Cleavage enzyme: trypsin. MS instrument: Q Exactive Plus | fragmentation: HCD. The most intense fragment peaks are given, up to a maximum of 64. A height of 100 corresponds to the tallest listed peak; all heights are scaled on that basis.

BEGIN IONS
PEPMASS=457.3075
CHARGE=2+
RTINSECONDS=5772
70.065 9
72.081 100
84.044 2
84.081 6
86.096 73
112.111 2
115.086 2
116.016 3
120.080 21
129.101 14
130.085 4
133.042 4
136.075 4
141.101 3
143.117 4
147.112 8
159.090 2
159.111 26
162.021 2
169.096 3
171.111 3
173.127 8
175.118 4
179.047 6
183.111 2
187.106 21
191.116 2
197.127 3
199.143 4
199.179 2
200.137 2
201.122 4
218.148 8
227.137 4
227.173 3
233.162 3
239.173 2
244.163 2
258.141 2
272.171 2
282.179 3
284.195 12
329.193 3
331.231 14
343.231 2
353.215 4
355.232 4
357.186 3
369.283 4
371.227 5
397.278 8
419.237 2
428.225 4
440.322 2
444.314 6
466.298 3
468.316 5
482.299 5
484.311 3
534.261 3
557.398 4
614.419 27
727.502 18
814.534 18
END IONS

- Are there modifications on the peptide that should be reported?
  No, none.

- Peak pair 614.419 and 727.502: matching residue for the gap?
  Peak-to-peak difference 113.083; matches leucine or isoleucine (L/I), residue mass 113.084.

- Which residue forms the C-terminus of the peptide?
  Lysine (K).

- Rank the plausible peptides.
  VSLGLILAK [99%]

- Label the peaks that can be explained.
  imm. V at 72.081, imm. L/I at 86.096, y6 at 614.419, a2 at 159.111, b2 at 187.106, y7 at 727.502, y8 at 814.534, y1-H2O at 129.101, y3 at 331.231, int. LGL at 284.195, y1 at 147.112, y2 at 218.148, int. LGLI at 397.278, y4 at 444.314, imm. K-NH3 at 84.081, int. SLGL at 371.227, int. LG-CO at 143.117, y1-NH3 at 130.085, y2-NH3 at 201.122, y5 at 557.398, b3-H2O at 282.179, b2-H2O at 169.096, int. LG at 171.111, int. LI at 227.173, int. LI-CO at 199.179, int. SLG at 258.141, y2-H2O at 200.137

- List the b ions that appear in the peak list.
  b2.

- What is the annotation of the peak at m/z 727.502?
  m/z 727.502 is due to y7, that is, the last 7 residues (LGLILAK), charge 1+.

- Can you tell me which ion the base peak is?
  m/z 72.081 is due to imm. V, that is, the immonium ion of valine.

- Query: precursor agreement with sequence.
  Expected m/z 457.3077; deviation -0.4 ppm.